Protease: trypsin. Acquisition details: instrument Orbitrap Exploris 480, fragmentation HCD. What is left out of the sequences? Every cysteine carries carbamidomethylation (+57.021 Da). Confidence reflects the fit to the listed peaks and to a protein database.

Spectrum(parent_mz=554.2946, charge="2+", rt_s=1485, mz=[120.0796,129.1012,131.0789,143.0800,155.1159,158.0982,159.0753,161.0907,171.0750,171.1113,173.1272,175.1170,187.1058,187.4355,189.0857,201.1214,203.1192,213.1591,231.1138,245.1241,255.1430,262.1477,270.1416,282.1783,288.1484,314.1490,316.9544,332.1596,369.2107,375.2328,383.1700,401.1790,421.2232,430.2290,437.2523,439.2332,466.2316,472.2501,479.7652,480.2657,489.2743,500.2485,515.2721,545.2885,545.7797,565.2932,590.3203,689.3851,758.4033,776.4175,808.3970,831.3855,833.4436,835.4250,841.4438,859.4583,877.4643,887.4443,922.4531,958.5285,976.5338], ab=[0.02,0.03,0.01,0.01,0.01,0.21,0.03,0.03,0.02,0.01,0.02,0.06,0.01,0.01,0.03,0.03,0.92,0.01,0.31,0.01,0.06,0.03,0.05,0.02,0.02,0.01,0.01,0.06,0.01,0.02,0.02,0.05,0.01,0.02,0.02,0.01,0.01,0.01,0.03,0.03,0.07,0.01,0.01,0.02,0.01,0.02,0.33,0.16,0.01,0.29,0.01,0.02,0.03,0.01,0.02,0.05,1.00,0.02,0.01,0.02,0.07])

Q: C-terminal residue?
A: It is arginine (R).

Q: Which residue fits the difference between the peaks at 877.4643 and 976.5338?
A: Gap 99.0695: valine (V), residue mass 99.0684.

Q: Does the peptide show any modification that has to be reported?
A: No modifications to list.

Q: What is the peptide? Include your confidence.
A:
1. MVTSVTNLSR [firm, 99%]

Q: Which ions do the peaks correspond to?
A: 877.4643 is y8, 203.1192 is a2, 590.3203 is y5, 231.1138 is b2, 776.4175 is y7, 689.3851 is y6, 489.2743 is y4, 976.5338 is y9, 175.1170 is y1, 332.1596 is b3, 859.4583 is y8-H2O, 401.1790 is b4-H2O, 201.1214 is internal VT, 189.0857 is internal TS, 262.1477 is y2, 480.2657 is y9-H2O^2+ isotope, 161.0907 is internal TS-CO, 479.7652 is y9-H2O^2+, 545.2885 is parent-H2O^2+, 173.1272 is internal VT-CO, 430.2290 is y8-H2O^2+, 958.5285 is y9-H2O, 375.2328 is y3, 171.0750 is internal TS-H2O, 545.7797 is parent-NH3^2+, 500.2485 is b5-H2O, 314.1490 is b3-H2O, 439.2332 is y8^2+, 187.1058 is internal SV, 472.2501 is y4-NH3, 245.1241 is y2-NH3, 758.4033 is y7-H2O

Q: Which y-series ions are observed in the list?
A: y1, y2, y3, y4, y5, y6, y7, y8 and y9.

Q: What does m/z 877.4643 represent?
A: mz=877.4643; ion=y8; description=the last 8 residues (TSVTNLSR), charge 1+

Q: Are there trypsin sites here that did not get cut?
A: None were missed.